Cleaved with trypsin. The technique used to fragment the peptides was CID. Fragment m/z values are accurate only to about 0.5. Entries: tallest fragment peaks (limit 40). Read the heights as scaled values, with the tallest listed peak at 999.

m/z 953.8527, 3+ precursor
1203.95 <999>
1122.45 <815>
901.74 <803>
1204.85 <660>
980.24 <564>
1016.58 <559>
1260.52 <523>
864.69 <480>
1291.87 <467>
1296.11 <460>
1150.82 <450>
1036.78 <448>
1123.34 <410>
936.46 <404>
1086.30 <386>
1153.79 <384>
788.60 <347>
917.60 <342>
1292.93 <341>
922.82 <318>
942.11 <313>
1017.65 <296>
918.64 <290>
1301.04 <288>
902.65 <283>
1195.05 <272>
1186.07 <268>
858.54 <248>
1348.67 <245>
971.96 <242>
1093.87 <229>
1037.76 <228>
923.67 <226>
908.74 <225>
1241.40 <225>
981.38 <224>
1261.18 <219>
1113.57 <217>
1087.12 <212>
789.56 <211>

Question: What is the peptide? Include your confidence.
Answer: VGIALYGSRPYSSLNQHDIVQSLTLK 99%

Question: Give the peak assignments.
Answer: 788.60 is y7, 789.56 is y7+i, 901.74 is y8, 902.65 is y8+i, 917.60 is b9, 922.82 is b17^2, 980.24 is b18^2, 1016.58 is y9, 1017.65 is y9+i, 1036.78 is b19^2, 1086.30 is b20^2, 1093.87 is y19^2, 1122.45 is y20^2, 1153.79 is y10, 1203.95 is y21^2, 1241.40 is b23-H2O^2, 1260.52 is y22^2, 1296.11 is y23^2, 1301.04 is b24^2

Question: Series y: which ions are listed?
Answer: y7, y8, y9, y10, y19, y20, y21, y22 and y23.